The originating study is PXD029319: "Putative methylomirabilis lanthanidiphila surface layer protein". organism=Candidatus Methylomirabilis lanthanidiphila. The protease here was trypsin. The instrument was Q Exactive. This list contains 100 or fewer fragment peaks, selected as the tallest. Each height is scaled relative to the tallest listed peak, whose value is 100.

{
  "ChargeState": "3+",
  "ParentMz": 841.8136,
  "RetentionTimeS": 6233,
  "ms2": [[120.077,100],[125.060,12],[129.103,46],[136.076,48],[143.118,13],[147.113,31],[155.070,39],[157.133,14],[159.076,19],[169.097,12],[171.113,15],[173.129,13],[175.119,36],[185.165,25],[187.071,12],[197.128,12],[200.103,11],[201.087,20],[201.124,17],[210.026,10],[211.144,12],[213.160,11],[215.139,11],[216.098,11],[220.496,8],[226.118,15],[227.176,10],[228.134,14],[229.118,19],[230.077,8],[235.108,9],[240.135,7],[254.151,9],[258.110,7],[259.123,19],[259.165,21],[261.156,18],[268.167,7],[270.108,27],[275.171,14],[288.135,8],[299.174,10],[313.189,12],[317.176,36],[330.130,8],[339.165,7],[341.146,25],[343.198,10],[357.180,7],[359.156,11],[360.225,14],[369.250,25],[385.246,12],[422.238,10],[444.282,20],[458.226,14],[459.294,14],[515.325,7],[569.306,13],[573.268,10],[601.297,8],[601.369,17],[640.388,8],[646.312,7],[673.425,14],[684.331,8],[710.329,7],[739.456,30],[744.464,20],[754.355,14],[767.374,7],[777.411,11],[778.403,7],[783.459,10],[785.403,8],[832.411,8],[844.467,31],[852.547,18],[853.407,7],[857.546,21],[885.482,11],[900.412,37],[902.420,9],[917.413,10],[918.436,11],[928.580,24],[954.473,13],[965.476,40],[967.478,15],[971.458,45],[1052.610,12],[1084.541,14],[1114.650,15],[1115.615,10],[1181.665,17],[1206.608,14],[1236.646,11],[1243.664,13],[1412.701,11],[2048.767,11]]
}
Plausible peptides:
1. MGKPLLVIAEEVEGEALATLVVNK	confident
Modified residues: none; Mass error: +6.3 ppm; Bonds covered: 14 of 23; Protein: Chaperonin GroEL (groEL, A0A564ZLJ9); Protein positions: 243-266; Taxon: Candidatus Methylomirabilis; Measured neutral mass: 2522.419 Da
Ions assigned: 129.103 (y1-H2O), 147.113 (y1), 261.156 (y2), 343.198 (y3-NH3), 360.225 (y3), 459.294 (y4), 640.388 (b6), 673.425 (y6), 739.456 (b7), 744.464 (y7), 852.547 (b8), 857.546 (y8), 928.580 (y9), 1052.610 (b10), 1114.650 (y11), 1181.665 (b11)